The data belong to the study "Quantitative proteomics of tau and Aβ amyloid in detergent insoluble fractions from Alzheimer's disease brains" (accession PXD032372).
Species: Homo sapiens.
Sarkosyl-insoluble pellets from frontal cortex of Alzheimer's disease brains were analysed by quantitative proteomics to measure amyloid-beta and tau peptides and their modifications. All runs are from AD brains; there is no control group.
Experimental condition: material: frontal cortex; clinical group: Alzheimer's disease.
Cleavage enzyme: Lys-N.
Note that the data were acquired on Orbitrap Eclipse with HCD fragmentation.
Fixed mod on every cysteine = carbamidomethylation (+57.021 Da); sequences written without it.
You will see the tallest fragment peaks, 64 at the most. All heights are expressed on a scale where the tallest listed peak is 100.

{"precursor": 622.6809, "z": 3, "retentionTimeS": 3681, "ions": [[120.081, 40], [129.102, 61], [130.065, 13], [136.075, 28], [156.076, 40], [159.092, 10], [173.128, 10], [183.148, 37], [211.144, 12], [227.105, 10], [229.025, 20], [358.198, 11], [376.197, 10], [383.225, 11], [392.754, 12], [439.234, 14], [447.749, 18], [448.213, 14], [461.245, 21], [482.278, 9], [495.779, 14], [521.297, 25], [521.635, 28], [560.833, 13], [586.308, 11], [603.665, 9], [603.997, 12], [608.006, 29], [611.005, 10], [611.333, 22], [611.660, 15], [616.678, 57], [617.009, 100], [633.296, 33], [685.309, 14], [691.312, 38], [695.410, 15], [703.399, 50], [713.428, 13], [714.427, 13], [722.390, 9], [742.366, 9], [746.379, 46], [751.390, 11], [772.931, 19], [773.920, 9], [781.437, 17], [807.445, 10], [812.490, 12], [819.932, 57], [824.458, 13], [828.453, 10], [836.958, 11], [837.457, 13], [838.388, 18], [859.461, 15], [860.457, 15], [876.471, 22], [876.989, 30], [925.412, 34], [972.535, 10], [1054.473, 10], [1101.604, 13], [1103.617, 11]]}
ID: PIGRGQRELIIGDRQTG, probability 0.99
Elemental formula: C78H136N28O25; Matched intensity: 46%; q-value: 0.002; From protein: ATP synthase F(1) complex subunit alpha, mitochondrial (ATP5F1A, P25705); Peptide ends: one end was not made by the enzyme
Labelled peaks: {"183.148": "a2", "211.144": "b2", "383.225": "b7²⁺", "439.234": "b8-NH3²⁺", "447.749": "b8²⁺", "461.245": "y4", "495.779": "b9-NH3²⁺", "560.833": "b10²⁺", "616.678": "prec-H2O³⁺", "617.009": "prec-NH3³⁺", "633.296": "y6", "703.399": "b13²⁺", "746.379": "y7", "772.931": "b14-NH3²⁺", "819.932": "y15-NH3²⁺", "828.453": "y15²⁺", "836.958": "b15-NH3²⁺", "837.457": "b15-NH3²⁺ 13C", "859.461": "y8", "860.457": "y8 13C", "876.471": "b8-H2O", "972.535": "y9", "1101.604": "y10", "1103.617": "b10-NH3"}